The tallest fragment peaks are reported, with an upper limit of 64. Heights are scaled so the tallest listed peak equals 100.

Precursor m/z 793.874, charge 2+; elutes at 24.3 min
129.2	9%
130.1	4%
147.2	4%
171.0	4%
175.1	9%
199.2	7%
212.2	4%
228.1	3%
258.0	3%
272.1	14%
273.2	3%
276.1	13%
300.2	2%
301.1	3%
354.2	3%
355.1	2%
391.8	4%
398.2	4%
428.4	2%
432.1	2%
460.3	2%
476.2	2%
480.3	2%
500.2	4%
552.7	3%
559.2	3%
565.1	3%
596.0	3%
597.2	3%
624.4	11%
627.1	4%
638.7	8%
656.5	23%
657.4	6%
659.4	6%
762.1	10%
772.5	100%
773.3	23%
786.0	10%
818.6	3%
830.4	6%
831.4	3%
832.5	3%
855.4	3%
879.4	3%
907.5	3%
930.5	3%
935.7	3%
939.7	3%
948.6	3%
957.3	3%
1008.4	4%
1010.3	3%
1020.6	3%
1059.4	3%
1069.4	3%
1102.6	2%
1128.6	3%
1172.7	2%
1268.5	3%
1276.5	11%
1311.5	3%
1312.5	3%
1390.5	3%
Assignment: ESGSPAQEFSKYQ[Deamidated]K (confidence 20%) or AVEDEQMTVNPPEK (confidence 20%) or ESGSPAQEFSKYQK via the M+1 peak (confidence 10%)
Precursor neutral mass: 1585.733 Da
Peak labels for the leading candidate: y1-H2O at 129.2; y1 at 147.2; b2-H2O at 199.2; y2 at 276.1; b12++ at 656.5; y7 at 930.5; b10 at 1020.6; b12 at 1311.5

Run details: The enzyme used for digestion was trypsin. These are HCD spectra acquired on Orbitrap Fusion. Fragment masses are of low resolution, good to about 0.5 m/z.